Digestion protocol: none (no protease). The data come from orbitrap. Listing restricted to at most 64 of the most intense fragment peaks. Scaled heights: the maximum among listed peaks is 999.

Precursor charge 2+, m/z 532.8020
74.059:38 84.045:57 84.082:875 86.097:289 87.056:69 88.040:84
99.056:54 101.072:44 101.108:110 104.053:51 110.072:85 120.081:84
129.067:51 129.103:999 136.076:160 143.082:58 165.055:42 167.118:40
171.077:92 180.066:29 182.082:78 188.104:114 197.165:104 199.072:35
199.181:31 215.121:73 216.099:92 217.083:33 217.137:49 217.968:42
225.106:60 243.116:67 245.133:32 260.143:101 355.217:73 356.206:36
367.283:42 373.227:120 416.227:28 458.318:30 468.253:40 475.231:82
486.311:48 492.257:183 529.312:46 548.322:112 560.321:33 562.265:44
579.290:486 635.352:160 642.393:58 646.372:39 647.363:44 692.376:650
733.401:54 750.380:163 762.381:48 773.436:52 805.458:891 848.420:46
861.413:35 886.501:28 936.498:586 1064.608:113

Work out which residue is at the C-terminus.
Tyrosine, i.e. Y.

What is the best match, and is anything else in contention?
KMIISPGRY, secure, 99%

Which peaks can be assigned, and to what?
[(84.082, "Imm-K-NH3"), (86.097, "Imm-L/I"), (101.108, "a1"), (104.053, "Imm-M"), (136.076, "Imm-Y"), (182.082, "y1"), (217.137, "int. MI-CO"), (243.116, "b2-NH3"), (245.133, "int. MI"), (260.143, "b2"), (355.217, "b3-H2O"), (373.227, "b3"), (458.318, "a4"), (475.231, "y4-NH3"), (486.311, "b4"), (492.257, "y4"), (562.265, "y5-NH3"), (579.290, "y5"), (692.376, "y6"), (805.458, "y7"), (936.498, "y8")]

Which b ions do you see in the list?
b2, b3 and b4.

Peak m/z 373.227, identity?
The peak at m/z 373.227 is the ion b3, which here means the first 3 residues (KMI), charge 1+.

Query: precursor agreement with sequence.
Against the calculated m/z of 532.7997, the error is +4.3 ppm.

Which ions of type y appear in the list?
y1, y4, y5, y6, y7 and y8.